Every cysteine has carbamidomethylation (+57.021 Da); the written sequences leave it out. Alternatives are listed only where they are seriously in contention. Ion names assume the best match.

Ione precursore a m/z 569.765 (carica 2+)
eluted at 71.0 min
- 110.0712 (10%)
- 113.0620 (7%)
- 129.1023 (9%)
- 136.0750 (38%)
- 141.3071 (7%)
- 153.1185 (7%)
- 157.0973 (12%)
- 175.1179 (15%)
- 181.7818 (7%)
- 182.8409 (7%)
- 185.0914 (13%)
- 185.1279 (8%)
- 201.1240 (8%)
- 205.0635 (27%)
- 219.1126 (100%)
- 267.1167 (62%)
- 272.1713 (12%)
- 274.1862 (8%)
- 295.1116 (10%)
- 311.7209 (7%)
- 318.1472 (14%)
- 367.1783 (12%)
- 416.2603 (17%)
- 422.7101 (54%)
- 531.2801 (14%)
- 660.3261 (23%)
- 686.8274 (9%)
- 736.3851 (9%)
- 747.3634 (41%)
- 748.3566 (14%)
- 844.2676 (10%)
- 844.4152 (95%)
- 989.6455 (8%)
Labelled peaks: {"175.12": "y1 +R", "274.19": "y2 +V", "416.26": "y4 +AA", "531.28": "y5 +D", "660.33": "y6 +E", "747.36": "y7 +S", "844.42": "y8 +P", "422.71": "y8++", "295.11": "b2 +YM", "267.12": "a2", "157.10": "internal-PS-CO", "185.09": "internal-PS", "136.08": "imm. Y"}
Top candidate: YMPSEDAAVR
Confidence: very high, 99%
Other candidates: none found
Chemical formula: C48H75N13O17S | Monoisotopic mass: 1137.5125 Da | Share of listed intensity explained: 58% | Bond coverage: 7 of 9 | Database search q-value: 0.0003 | Protein's organism: Physcomitrium patens | Precursor neutral mass: 1137.515 Da | Residues the ladder does not order: Y1-M2

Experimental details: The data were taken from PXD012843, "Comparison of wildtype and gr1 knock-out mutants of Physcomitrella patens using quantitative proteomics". Organism(s): Physcomitrium patens. Conditions of this sample: material: protonema; treatment: high light; time: 1 h; mixed genotypes: wild type background (plastid roGFP2 sensor line) and gr1 knockout. The protease here was trypsin. Fragmentation was carried out by HCD, with Q Exactive as the instrument.